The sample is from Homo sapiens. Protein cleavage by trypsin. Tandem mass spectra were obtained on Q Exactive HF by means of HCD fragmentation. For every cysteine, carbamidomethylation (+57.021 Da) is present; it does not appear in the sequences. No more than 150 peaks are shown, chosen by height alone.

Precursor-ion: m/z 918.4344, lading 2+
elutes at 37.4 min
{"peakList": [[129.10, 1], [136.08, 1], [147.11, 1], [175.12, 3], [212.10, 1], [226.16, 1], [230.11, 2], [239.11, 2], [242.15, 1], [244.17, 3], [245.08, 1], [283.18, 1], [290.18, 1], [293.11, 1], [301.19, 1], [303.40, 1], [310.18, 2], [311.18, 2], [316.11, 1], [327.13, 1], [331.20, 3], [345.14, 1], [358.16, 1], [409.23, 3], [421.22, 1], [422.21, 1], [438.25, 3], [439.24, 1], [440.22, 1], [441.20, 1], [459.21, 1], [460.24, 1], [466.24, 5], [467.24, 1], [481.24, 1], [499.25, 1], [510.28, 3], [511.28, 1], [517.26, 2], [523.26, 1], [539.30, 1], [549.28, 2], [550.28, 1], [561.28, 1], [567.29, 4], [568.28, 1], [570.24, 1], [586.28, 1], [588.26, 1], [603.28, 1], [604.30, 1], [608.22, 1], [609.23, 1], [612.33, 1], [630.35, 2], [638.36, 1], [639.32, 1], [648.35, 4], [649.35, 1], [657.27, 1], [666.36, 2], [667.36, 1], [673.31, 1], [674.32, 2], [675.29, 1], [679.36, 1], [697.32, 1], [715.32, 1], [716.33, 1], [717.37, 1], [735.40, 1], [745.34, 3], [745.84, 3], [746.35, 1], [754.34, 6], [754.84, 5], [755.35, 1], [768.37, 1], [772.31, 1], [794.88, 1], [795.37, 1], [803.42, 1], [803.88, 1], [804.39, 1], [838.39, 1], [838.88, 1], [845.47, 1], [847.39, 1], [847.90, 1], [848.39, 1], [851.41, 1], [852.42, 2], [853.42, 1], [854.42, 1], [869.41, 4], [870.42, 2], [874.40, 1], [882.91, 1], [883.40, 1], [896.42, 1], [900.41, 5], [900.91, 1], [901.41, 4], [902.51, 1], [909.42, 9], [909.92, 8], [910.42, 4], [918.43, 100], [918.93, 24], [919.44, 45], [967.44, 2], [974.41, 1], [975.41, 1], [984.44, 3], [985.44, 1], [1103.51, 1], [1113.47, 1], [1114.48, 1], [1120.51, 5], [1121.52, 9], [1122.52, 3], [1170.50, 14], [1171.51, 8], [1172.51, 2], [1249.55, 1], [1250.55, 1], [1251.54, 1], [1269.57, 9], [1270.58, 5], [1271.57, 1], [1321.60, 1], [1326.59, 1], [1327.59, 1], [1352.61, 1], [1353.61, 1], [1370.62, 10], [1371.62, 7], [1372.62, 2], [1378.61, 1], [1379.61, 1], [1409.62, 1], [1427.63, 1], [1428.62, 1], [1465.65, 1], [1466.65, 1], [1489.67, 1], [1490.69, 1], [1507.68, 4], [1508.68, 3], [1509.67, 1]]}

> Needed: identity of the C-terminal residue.
It is arginine (R).

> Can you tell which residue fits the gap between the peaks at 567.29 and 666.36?
Subtraction gives 99.07, which matches the residue mass of valine (V) (99.07).

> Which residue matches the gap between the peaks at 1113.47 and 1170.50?
The gap is 57.03, which matches glycine (G), residue mass 57.02.

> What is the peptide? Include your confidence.
AASVHTVGEDTEETPHR [high, 99%]

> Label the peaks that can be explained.
- y1+ +R, 175.12
- y3+ +PH, 409.23
- y4+ +T, 510.28
- y5+ +E, 639.32
- y6+ +E, 768.37
- y7+ +T, 869.41
- y8+ +D, 984.44
- y9+ +E, 1113.47
- y10+ +G, 1170.50
- y11+ +V, 1269.57
- y12+ +T, 1370.62
- y13+ +H, 1507.68
- y13++, 754.34
- y14++ +V, 803.88
- y15++ +S, 847.39
- y16++ +A, 882.91
- b3+ +AAS, 230.11
- b5+ +VH, 466.24
- b6+ +T, 567.29
- b7+ +V, 666.36
- b9+ +GE, 852.42
- b10+ +D, 967.44
- b13+ +TEE, 1326.59
- b14+ +T, 1427.63
- y12-H2O+, 1352.61
- y13-H2O+, 1489.67
- y13-H2O++, 745.34
- y14-H2O++, 794.88
- y14-NH3++, 795.37
- y15-H2O++, 838.39
- y16-NH3++, 874.40
- b3-H2O+, 212.10
- b4-H2O+, 311.18
- b6-H2O+, 549.28
- b7-H2O+, 648.35
- b14-H2O+, 1409.62
- a5+, 438.25
- a6+, 539.30
- a7+, 638.36
- precursor-H2O++, 909.42
- precursor++, 918.43
- internal-HT, 239.11
- internal-ED, 245.08
- b5+ 13C, 467.24
- y4+ 13C, 511.28
- b6-H2O+ 13C, 550.28
- b7-H2O+ 13C, 649.35
- b7+ 13C, 667.36
- y13-H2O++ 13C, 745.84
- y13-H2O++ 13C2, 746.35
- y13++ 13C, 754.84
- y13++ 13C2, 755.35
- y14++ 13C, 804.39
- y15-H2O++ 13C, 838.88
- y15++ 13C, 847.90
- b9+ 13C, 853.42
- y7+ 13C, 870.42
- y16++ 13C, 883.40
- precursor-H2O++ 13C, 909.92
- precursor-H2O++ 13C2, 910.42
- precursor++ 13C, 918.93
- precursor++ 13C2, 919.44
- y8+ 13C, 985.44
- y9+ 13C, 1114.48
- y10+ 13C, 1171.51
- y10+ 13C2, 1172.51
- y11+ 13C, 1270.58
- b13+ 13C, 1327.59
- y12-H2O+ 13C, 1353.61
- y12+ 13C, 1371.62
- y12+ 13C2, 1372.62
- b14+ 13C, 1428.62
- y13-H2O+ 13C, 1490.69
- y13+ 13C, 1508.68
- y13+ 13C2, 1509.67

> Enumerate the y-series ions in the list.
y1, y3, y4, y5, y6, y7, y8, y9, y10, y11, y12, y13, y14, y15 and y16.